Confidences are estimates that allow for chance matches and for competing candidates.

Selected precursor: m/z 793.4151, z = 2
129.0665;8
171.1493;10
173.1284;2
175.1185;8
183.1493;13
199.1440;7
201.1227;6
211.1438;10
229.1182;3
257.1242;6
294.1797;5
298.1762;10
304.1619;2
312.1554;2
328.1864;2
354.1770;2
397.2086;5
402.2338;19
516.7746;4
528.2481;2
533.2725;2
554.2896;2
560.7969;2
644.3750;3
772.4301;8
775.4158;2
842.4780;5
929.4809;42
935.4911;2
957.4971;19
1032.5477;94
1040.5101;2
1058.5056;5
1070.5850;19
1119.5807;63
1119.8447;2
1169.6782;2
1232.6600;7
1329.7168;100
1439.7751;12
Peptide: GAQPLSPYQQLVER
Confidence: 0.90
Modifications: none; Explained intensity: 71%; Bonds covered: 10 of 13; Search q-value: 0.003; Observed mass: 1584.816 Da; Order taken from the database: G1-A2, Q10-V12
Assignments:
- 129.0665: b2
- 173.1284: int LS-CO
- 175.1185: y1
- 183.1493: int PL-CO
- 201.1227: int LS
- 211.1438: int PL
- 229.1182: int VE
- 257.1242: b3
- 298.1762: int PLS
- 304.1619: y2
- 354.1770: b4
- 516.7746: y8 2+
- 533.2725: int YQQL
- 554.2896: b6
- 644.3750: y5
- 772.4301: y6
- 935.4911: y7
- 1032.5477: y8
- 1119.5807: y9
- 1232.6600: y10
- 1329.7168: y11
- 1439.7751: y12-H2O

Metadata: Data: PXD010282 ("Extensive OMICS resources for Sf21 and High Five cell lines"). The study's record names Spodoptera frugiperda and Trichoplusia ni. Experimental condition: strain: High Five; material: cells; extract: tryptic peptides, high pH reversed-phase prefractionated; method: MaxQuant Andromeda peak list, HCD FTMS. Proteolysis was carried out with trypsin. Fragment m/z values are singly charged equivalents where a charge could be assigned, and as recorded otherwise.